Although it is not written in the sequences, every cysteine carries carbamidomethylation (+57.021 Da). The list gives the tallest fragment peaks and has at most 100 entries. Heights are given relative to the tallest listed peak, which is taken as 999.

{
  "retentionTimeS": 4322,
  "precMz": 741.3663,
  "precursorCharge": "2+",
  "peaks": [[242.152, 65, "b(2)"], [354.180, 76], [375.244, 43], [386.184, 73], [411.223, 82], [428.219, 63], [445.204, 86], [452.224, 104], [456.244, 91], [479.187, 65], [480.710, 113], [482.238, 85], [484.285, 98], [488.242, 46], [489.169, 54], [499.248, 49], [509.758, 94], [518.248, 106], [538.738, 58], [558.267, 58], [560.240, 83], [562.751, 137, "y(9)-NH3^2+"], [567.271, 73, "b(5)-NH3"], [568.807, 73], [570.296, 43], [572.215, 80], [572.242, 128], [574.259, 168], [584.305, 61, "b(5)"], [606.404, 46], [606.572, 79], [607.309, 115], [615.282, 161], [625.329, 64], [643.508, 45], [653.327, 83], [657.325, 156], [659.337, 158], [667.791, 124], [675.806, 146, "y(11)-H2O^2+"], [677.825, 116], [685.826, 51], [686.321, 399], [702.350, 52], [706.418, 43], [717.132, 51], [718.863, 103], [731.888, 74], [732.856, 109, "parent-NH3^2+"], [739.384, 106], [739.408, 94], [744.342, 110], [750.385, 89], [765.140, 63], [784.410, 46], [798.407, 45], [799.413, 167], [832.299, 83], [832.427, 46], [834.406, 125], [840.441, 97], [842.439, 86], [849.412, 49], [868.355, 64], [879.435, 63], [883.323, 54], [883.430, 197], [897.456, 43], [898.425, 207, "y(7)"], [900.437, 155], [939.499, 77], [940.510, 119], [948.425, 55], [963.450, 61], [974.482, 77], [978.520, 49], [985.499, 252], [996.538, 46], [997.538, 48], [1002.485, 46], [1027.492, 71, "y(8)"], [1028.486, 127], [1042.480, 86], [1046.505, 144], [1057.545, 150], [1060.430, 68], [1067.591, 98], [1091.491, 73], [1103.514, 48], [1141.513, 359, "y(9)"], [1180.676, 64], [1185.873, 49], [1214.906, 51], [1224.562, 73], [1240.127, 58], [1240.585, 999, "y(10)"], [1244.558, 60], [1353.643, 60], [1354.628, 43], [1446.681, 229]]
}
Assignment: IQVNEDDFFNLK - 0.90
Modified residues: none; Molecular formula: C67H100N16O22; Calculated monoisotopic mass: 1480.7198 Da; Mass error: -1.2 ppm; Bonds covered: 4 of 11; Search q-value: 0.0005; Protein: Outer membrane protein TolC (SAMN05444388_102476, A0A1M5JCZ8); Residues: 230-241; Organism: Flavobacterium johnsoniae; Neutral mass: 1480.718 Da; Residues whose order the peaks leave open: I1-Q2, D6-K12

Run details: The sample analysed here came from Flavobacterium johnsoniae. Sample conditions: medium: CYE medium. Protein cleavage by trypsin. Acquired on timsTOF Pro.